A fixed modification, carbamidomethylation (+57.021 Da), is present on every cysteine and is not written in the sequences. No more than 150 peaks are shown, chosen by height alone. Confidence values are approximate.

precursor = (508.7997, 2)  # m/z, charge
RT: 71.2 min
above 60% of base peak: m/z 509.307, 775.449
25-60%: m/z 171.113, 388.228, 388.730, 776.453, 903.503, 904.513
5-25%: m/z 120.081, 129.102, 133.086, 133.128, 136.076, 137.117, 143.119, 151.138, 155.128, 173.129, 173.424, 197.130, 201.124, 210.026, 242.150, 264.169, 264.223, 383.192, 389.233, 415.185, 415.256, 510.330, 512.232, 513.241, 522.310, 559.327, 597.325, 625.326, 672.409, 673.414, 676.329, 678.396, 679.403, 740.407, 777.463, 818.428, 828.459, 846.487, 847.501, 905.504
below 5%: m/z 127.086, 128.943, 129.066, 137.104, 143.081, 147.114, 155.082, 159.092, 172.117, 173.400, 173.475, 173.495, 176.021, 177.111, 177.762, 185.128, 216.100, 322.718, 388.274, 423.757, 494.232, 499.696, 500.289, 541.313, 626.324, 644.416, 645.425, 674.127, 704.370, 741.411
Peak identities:
- 151.138: y1 +K(+4.03)
- 264.223: y2 +I
- 522.310: y4 +EE
- 678.396: y6 +GV
- 775.449: y7 +P
- 388.228: y7++
- 846.487: y8 +A
- 903.503: y9 +G
- 171.113: b2 +IG
- 242.150: b3 +A
- 133.128: y1-H2O
- 143.119: a2
- 500.289: precursor-NH3++
- 127.086: int(PG-CO)
- 129.066: int(GA)
- 155.082: int(PG)
- 383.192: int(PGVE)
- 415.185: int(GVEE)
- 512.232: int(PGVEE)
- 172.117: b2 M+1
- 388.730: y7++ M+1
- 389.233: y7++ M+2
- 679.403: y6 M+1
- 776.453: y7 M+1
- 777.463: y7 M+2
- 904.513: y9 M+1
Sequence: IGAPGVEEIK(+4.03) [0.99]
Elemental formula: C45H73[2H]4N11O15
Calculated mass: 1015.5852 Da
Precursor mass error: -0.3 ppm
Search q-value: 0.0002
Observed mass: 1015.585 Da
Order taken from the database: G5-V6

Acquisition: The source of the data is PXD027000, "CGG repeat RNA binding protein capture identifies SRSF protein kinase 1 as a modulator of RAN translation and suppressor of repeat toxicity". Derived from Homo sapiens. The study captures proteins bound to CGG repeat RNA inside cells to find regulators of repeat-associated non-AUG (RAN) translation in FXTAS. HEK293T cells were SILAC-labelled, with light cells expressing a PP7-tagged AUG-nLuc control RNA, medium cells a CGG100 repeat RNA and heavy cells a GGGGCC70 repeat RNA. Tagged RNAs were pulled down via FLAG-tagged PP7 coat protein under basal conditions or after thapsigargin-induced stress, in two independent experiments. Experimental condition: strain: HEK293T; material: cells; extract: FLAG pull-down of PP7-tagged RNA. The digestion used trypsin. Instrument: Orbitrap Fusion, HCD.